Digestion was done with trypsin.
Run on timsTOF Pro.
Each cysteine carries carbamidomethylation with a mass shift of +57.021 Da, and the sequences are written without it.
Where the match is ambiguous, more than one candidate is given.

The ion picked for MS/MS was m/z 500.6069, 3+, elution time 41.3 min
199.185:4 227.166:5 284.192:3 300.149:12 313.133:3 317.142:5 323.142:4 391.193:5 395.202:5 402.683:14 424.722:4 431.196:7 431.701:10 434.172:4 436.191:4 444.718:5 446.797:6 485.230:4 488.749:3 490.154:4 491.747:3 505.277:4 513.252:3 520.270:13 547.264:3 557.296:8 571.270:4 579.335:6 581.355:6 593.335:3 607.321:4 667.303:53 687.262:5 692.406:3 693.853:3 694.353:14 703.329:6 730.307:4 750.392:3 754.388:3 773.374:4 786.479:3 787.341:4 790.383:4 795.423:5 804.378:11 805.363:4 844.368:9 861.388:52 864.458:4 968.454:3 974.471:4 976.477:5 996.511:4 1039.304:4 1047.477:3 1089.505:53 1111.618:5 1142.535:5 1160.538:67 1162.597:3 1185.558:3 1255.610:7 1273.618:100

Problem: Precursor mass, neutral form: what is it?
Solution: From (m/z − 1.00728) × 3 we get 1498.799 Da.

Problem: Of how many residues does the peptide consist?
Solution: 13 residues.

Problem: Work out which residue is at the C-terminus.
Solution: The residue is arginine (R).

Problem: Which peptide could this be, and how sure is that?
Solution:
1. LLLADIGHFESER	90%

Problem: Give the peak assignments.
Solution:
391.19: y3
402.68: y6^2
431.20: y7^2
667.30: y5
693.85: y12^2
750.39: precursor^2
787.34: y6-NH3
804.38: y6
844.37: y7-NH3
861.39: y7
974.47: y8
1089.51: y9
1142.54: y10-H2O
1160.54: y10
1255.61: y11-H2O
1273.62: y11

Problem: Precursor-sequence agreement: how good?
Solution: Since the calculated m/z is 500.5999, the error works out to +13.9 ppm.

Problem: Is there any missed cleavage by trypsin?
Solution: No, none.

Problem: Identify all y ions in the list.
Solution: y3, y5, y6, y7, y8, y9, y10, y11 and y12.